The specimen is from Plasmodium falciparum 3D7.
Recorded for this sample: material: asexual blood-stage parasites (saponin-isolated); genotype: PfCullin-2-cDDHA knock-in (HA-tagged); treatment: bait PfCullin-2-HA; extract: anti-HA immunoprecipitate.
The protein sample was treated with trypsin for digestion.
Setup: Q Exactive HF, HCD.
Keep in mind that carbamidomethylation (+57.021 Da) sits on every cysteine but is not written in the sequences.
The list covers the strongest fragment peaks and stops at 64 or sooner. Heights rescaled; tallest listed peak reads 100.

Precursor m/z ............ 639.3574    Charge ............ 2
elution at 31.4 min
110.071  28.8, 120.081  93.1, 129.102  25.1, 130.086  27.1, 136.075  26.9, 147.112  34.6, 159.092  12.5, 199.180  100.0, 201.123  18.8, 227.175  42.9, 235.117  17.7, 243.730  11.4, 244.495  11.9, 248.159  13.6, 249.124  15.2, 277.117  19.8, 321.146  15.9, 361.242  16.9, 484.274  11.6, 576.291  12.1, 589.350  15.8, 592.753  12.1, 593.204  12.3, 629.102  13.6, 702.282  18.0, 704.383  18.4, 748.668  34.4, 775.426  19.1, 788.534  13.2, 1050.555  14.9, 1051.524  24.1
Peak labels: 147.11 -> y1 +K; 248.16 -> y2 +T; 361.24 -> y3 +L; 589.35 -> y5 +DI; 704.38 -> y6 +N[Deamidated]; 775.43 -> y7 +A; 1051.52 -> y9 +FE; 227.18 -> b2 +II; 129.10 -> y1-18; 130.09 -> y1-17; 199.18 -> a2; 249.12 -> int(FE-28); 277.12 -> int(FE); 120.08 -> imm(F)
Leading candidate: IIFEAN[Deamidated]DILTK (prob. 98%)
Mods: deamidation on N6
Chemical formula: C59H96N12O19
Calculated monoisotopic mass: 1276.6915 Da
Error: +6.9 ppm
Share of listed intensity explained: 62%
Bond coverage: 7 of 10
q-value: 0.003
From protein: Phosphoethanolamine N-methyltransferase (PMT, Q8IDQ9)
Residues: 104-114
Measured neutral mass: 1276.700 Da
Stretches of unproven order: F3-E4, D7-I8